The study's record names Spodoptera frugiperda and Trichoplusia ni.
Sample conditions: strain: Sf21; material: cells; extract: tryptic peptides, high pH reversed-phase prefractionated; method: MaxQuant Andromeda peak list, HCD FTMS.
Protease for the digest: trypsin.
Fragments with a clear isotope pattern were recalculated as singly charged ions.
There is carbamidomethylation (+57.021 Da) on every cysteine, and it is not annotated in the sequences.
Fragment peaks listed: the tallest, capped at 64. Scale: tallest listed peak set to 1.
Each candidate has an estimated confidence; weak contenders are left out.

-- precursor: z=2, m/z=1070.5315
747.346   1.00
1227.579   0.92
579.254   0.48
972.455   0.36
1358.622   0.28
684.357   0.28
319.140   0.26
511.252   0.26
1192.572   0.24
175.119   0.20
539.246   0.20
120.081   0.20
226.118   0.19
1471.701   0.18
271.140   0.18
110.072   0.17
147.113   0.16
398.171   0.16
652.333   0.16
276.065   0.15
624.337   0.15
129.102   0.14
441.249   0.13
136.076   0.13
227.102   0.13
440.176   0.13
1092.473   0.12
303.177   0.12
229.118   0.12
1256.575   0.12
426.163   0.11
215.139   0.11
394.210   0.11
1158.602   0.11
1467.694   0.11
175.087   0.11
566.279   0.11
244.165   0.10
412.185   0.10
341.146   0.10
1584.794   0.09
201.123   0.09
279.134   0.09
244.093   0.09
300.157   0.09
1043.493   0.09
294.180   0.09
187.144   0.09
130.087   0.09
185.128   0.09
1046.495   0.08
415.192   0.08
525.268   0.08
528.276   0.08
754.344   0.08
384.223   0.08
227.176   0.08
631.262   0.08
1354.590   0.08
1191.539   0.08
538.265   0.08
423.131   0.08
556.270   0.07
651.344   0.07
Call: LGDNGVLLMPSAPQPAPYHY (0.90)
Modifications: none | Monoisotopic mass: 2139.0459 Da | Error: +1.2 ppm | Bond coverage: 9 of 19 | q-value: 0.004 | Precursor neutral mass: 2139.048 Da
Peak assignments:
immonium H: 110.072
immonium Y: 136.076
internal PQ: 226.118
internal LL: 227.176
internal NGV: 271.140
y2: 319.140
internal NGVL: 384.223
internal APQP: 394.210
b5-NH3: 440.176
a6: 528.276
b6-H2O: 538.265
b6-NH3: 539.246
b6: 556.270
internal PAPYH: 566.279
y4: 579.254
b7-H2O: 651.344
b7-NH3: 652.333
y6: 747.346
y8: 972.455
y9: 1043.493
y11: 1227.579
y12: 1358.622
y13: 1471.701
y14: 1584.794